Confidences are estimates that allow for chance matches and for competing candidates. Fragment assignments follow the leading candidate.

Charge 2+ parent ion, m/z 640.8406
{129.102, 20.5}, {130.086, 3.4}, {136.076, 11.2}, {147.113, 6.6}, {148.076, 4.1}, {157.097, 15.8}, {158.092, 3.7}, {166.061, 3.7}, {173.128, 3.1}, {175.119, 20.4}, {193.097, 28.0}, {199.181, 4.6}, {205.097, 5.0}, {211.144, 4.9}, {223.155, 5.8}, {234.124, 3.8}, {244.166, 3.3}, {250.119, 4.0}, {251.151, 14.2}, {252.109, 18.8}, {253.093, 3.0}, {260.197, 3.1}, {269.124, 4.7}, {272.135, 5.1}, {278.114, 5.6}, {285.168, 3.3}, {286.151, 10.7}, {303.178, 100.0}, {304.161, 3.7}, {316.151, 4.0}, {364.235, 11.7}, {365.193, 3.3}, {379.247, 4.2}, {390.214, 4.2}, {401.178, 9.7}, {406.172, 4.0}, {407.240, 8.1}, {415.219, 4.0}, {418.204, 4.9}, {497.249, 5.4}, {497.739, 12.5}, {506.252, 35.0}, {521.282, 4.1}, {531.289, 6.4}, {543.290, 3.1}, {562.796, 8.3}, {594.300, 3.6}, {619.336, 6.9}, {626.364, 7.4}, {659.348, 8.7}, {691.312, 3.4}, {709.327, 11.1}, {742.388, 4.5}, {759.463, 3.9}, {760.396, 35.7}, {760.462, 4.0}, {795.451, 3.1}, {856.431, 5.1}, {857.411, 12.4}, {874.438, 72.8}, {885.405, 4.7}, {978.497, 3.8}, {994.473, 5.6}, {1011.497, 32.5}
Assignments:
303.178  y2
874.438  y7
760.396  y6
506.252  y8^2
1011.497  y8
129.102  a1
175.119  y1
252.109  internal HN
157.097  b1
251.151  internal LH
497.739  y8-17^2
857.411  y7-17
286.151  y2-17
401.178  y3-17
659.348  y5
562.796  y9^2
407.240  b3
531.289  y4
223.155  internal LH-28
994.473  y8-17
497.249  y8-18^2
856.431  y7-18
418.204  y3
742.388  y6-18
379.247  a3
521.282  b4
978.497  b8
158.092  y1-17
285.168  y2-18
365.193  internal LHN
Rank 1: [Carbamyl]-LLHNTQLDQR
Probability correct: 99%
Mods: carbamylation on the N-terminus
Chemical formula: C53H89N19O18
Theoretical neutral mass: 1279.6633 Da
Error: +2.6 ppm
Explained intensity: 72%

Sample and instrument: Source organism: Homo sapiens. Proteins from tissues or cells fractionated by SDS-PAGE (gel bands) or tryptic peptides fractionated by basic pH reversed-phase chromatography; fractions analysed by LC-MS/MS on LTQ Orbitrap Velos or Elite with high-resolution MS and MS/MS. Sample details: clinical group: histologically normal; time: adult; material: CD4+ T cells; extract: basic reversed-phase peptide fractionation; method: basic reversed-phase fractionation, LTQ Orbitrap Elite; fraction: 07. Fragment ions were generated by HCD.